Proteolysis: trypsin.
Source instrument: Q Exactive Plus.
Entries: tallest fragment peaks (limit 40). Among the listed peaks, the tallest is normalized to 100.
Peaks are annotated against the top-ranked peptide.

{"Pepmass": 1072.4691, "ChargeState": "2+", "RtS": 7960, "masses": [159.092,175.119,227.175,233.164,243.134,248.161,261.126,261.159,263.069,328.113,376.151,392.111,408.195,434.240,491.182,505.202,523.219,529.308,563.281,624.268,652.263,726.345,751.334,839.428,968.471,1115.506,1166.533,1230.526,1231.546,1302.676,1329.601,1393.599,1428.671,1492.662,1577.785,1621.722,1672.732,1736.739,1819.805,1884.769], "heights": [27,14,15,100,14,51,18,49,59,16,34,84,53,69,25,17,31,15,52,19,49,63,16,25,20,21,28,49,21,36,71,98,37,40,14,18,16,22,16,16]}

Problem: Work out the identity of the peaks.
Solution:
- 233.164: a2+
- 1393.599: y10+
- 392.111: internal-M(ox)DE
- 1329.601: y10-CH4SO+
- 434.240: y3+
- 726.345: y5+
- 263.069: internal-M(ox)D
- 408.195: b3+
- 563.281: y4+
- 248.161: y2+
- 652.263: b5+
- 1230.526: y9+
- 261.159: b2+
- 1492.662: y11+
- 1428.671: y11-CH4SO+
- 376.151: internal-IM(ox)D
- 523.219: b4+
- 1166.533: y9-CH4SO+
- 159.092: imm(W)
- 839.428: y6+
- 491.182: internal-M(ox)DEV
- 1736.739: y13+
- 1115.506: y8+
- 968.471: y7+
- 624.268: a5+
- 261.126: internal-IM(ox)
- 1621.722: y12+
- 751.334: b6+
- 1672.732: y13-CH4SO+
- 243.134: internal-EL

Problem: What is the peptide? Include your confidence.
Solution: FIM(ox)DEVYDM(ox)ELYEWTK - 0.99

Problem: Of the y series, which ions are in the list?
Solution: y2, y3, y4, y5, y6, y7, y8, y9, y10, y11, y12 and y13.

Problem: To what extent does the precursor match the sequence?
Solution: The expected m/z is 1072.4656, making the error +3.3 ppm.